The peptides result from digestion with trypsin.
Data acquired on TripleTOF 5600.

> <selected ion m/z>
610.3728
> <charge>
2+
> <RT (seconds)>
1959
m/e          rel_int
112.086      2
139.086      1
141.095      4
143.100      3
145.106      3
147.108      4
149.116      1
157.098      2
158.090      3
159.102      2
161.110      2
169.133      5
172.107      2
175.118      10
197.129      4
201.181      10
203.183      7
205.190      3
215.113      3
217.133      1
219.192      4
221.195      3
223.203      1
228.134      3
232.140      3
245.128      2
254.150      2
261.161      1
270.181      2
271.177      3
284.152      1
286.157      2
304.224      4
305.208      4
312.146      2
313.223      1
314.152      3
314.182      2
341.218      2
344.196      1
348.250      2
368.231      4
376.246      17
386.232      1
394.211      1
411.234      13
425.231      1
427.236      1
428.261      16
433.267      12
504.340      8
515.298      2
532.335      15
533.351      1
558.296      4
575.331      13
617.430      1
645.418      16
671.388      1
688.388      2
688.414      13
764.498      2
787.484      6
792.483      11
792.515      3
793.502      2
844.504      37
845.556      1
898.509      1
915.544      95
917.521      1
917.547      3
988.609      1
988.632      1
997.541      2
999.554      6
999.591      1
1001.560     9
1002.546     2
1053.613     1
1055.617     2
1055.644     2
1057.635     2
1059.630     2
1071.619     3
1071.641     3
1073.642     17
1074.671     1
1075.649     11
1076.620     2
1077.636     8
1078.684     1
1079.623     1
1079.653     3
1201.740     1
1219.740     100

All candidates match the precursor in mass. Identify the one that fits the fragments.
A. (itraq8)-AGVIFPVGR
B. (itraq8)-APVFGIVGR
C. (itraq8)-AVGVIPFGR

A. Compare the matched b and y ions: 13 for A, 5 for B and 7 for C.

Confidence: 99%
Annotated peaks: y1 (175.118); y2 (232.140); y4 (428.261); y5 (575.331); y6 (688.414); y7 (787.484); y8 (844.504); b1 (376.246); b2 (433.267); b3 (532.335); b4 (645.418); b5 (792.483); b7 (988.609); y1-17 (158.090); y2-17 (215.113); y3-17 (314.182); y4-17 (411.234); y5-17 (558.296); y6-17 (671.388); a1 (348.250); a3 (504.340); a4 (617.430); a5 (764.498); precursor (1219.740); int(PVG) (254.150); int(GVI) (270.181); int(FPV) (344.196); imm. R-17 (112.086)